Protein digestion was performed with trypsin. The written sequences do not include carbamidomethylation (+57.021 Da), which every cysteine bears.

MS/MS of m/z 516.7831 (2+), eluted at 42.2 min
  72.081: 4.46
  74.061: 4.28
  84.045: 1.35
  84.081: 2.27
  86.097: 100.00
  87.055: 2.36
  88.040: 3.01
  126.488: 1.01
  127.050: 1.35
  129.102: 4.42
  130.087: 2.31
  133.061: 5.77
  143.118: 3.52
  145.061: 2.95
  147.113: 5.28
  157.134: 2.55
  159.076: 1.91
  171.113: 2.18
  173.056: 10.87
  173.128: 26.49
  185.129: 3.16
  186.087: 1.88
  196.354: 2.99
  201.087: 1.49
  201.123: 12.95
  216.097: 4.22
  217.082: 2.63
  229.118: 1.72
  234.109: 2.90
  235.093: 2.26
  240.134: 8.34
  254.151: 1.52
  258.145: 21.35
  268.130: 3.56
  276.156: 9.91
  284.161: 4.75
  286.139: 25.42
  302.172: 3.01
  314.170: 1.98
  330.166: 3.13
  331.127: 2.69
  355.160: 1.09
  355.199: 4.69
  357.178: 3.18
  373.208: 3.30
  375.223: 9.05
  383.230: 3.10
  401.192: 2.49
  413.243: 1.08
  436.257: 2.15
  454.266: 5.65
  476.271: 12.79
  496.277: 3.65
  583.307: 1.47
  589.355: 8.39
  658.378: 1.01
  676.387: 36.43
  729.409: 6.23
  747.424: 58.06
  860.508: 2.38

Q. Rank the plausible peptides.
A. DGLASLTVEK
Match probability: 99%

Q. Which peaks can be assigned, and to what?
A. V immonium at 72.081, T immonium at 74.061, E-H2O immonium at 84.045, K-NH3 immonium at 84.081, L/I immonium at 86.097, a1 at 88.040, y1-H2O at 129.102, y1-NH3 at 130.087, int(GL-CO) at 143.118, a2 at 145.061, y1 at 147.113, int(LA-CO) at 157.134, int(AS) at 159.076, int(GL) at 171.113, b2 at 173.056, int(SL-CO) at 173.128, int(LA) at 185.129, int(SL) at 201.123, int(VE) at 229.118, a3 at 258.145, b3-H2O at 268.130, y2 at 276.156, int(SLT-H2O) at 284.161, b3 at 286.139, int(SLT) at 302.172, int(TVE) at 330.166, b4 at 357.178, int(ASLT) at 373.208, y3 at 375.223, y4 at 476.271, y5 at 589.355, y6-H2O at 658.378, y6 at 676.387, y7-H2O at 729.409, y7 at 747.424, y8 at 860.508